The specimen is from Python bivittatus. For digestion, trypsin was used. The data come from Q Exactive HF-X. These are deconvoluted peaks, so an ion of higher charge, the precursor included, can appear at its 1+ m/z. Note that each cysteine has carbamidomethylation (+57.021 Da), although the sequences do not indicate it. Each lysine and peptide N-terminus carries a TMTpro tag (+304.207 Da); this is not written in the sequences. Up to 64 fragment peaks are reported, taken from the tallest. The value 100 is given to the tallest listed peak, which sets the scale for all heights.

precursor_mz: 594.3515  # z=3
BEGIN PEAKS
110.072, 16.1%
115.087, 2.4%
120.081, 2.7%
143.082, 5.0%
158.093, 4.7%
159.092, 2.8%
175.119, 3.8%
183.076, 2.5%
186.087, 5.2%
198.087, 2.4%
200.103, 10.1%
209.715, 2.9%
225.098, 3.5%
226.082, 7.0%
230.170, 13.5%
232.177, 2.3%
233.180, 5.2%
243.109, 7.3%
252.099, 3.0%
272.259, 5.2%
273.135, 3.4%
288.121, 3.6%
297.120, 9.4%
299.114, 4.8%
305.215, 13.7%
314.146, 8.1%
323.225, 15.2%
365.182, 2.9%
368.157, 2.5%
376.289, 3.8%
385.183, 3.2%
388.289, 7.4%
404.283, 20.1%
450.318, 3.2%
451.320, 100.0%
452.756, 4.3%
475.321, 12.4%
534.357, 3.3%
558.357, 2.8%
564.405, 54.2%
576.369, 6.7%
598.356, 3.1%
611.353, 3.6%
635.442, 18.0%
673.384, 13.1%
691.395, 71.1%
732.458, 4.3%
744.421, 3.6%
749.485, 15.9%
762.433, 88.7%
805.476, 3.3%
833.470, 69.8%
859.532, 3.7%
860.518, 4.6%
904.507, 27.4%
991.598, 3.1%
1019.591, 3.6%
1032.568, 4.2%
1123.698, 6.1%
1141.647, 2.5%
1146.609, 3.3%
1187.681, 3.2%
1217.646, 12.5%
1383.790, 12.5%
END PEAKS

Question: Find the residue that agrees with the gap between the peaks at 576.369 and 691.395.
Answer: Spacing 115.026 -> asparagine (N) with deamidation, residue mass 115.027.

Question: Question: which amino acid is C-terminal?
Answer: The residue is lysine (K).

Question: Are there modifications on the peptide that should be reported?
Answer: Yes, specifically deamidation on N4.

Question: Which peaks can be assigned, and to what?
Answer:
451.32	y1 +K
564.41	y2 +I
635.44	y3 +A
749.49	y4 +N
404.28	b1 +V
475.32	b2 +A
576.37	b3 +T
691.40	b4 +N[+0.9840]
762.43	b5 +A
833.47	b6 +A
904.51	b7 +A
1032.57	b8 +Q
1146.61	b9 +N
1217.65	b10 +A
732.46	y4-17
860.52	y5-17
558.36	b3-18
673.38	b4-18
744.42	b5-18
376.29	a1
805.48	a6
115.09	internal-AA-28
143.08	internal-AA
158.09	internal-NA-28
186.09	internal-NA
200.10	internal-AQ
243.11	internal-QN
288.12	internal-ATN[+0.9840]
314.15	internal-AQN
385.18	internal-AAQN
305.22	intact tag

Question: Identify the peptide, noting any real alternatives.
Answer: VATN[+0.9840]AAAQNAIK
Est. probability: 99%
Competing matches: none found

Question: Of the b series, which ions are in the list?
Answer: b1, b2, b3, b4, b5, b6, b7, b8, b9 and b10.

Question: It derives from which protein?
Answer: Talin-2 isoform X1 (TLN2, A0A9F2NHH7), residues 902 to 913.